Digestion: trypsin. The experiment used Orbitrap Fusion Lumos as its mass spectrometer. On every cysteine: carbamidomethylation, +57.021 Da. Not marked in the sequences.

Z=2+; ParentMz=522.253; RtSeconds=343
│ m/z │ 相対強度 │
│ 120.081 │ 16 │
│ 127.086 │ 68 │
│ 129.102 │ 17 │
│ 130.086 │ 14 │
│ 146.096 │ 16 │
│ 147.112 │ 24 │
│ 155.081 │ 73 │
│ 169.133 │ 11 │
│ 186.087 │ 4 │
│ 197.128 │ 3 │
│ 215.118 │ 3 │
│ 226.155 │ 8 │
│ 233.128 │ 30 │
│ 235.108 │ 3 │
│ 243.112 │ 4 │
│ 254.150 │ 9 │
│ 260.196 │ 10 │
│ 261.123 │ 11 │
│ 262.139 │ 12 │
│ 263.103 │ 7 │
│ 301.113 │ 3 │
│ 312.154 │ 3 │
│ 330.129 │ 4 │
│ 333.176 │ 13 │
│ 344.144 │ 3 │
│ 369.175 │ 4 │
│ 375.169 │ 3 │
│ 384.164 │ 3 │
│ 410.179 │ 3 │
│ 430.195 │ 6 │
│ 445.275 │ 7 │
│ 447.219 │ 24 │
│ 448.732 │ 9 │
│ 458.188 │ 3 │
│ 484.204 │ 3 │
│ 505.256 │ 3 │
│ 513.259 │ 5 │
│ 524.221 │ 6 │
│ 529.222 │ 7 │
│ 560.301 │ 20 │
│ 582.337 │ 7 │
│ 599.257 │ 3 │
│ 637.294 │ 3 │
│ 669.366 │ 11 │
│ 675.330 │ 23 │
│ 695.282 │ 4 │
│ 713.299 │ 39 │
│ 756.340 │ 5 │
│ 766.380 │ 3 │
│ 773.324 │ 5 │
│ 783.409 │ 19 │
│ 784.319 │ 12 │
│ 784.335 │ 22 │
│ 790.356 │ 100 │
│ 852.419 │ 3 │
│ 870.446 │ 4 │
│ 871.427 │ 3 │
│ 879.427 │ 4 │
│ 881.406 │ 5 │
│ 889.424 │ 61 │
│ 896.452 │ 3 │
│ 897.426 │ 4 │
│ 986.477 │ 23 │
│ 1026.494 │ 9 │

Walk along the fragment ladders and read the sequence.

Precursor m/z 522.253, charge 2+, neutral mass 1042.491 Da.

Beginning at water plus a proton (19.018), read the y ions from the C-terminus:
y1 147.112: +128.094 = K
y2 262.139: +115.027 = D
y3 333.176: +71.037 = A
y4 447.219: +114.043 = N
y5 560.301: +113.082 = L/I
y6 675.330: +115.029 = D
y7 790.356: +115.026 = D
y8 889.424: +99.068 = V
y9 986.477: +97.053 = P
The whole peptide (MH+) lies 57.02 above the last y ion, matching G

Reading the b ions from the N-terminus, with a proton (1.007) as the start:
b2 155.081: +154.074 = maybe G + P; order not shown
b3 254.150: +99.069 = V
b4 369.175: +115.025 = D
b5 484.204: +115.029 = D

Assigned peptide GPVDDINADK, theoretical mass 1042.493 Da. The steps do not tell L from I, so the letters chosen there are not shown by the ladders.

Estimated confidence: 99%
Peaks accounted for: 127.09: a2 | 129.10: y1-H2O | 130.09: y1-NH3 | 147.11: y1 | 155.08: b2 | 169.13: internal PV-CO | 186.09: internal NA | 197.13: internal PV | 226.16: a3 | 254.15: b3 | 262.14: y2 | 301.11: internal NAD | 312.15: internal PVD | 330.13: internal VDD | 333.18: y3 | 344.14: internal DDI | 369.18: b4 | 430.20: y4-NH3 | 447.22: y4 | 458.19: internal DDIN | 484.20: b5 | 560.30: y5 | 675.33: y6 | 773.32: y7-NH3 | 790.36: y7 | 889.42: y8 | 986.48: y9